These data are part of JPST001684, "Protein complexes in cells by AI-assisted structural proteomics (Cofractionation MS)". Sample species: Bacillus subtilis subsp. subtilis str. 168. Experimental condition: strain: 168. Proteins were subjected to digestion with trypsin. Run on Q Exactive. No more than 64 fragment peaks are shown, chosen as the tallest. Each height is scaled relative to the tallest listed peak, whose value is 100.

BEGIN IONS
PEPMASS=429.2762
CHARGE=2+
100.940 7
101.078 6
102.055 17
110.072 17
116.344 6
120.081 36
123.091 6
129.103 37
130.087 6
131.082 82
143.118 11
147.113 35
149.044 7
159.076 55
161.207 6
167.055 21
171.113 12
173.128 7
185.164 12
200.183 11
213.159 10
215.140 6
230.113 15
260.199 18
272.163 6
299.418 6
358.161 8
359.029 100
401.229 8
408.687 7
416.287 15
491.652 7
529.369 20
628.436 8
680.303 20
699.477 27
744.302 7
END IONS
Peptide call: SAAVLGVLK
Confidence: near certain, 99%
Modifications: none | Monoisotopic mass: 856.5382 Da | Backbone bonds with an ion: 6 of 8 | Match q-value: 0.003 | Observed mass: 856.538 Da
Peaks accounted for: 129.103 [y1-H2O] | 130.087 [y1-NH3] | 131.082 [a2] | 143.118 [internal AV-CO] | 147.113 [y1] | 159.076 [b2] | 171.113 [internal AV] | 185.164 [internal VL-CO] | 213.159 [internal VL] | 230.113 [b3] | 260.199 [y2] | 416.287 [y4] | 529.369 [y5] | 628.436 [y6] | 699.477 [y7]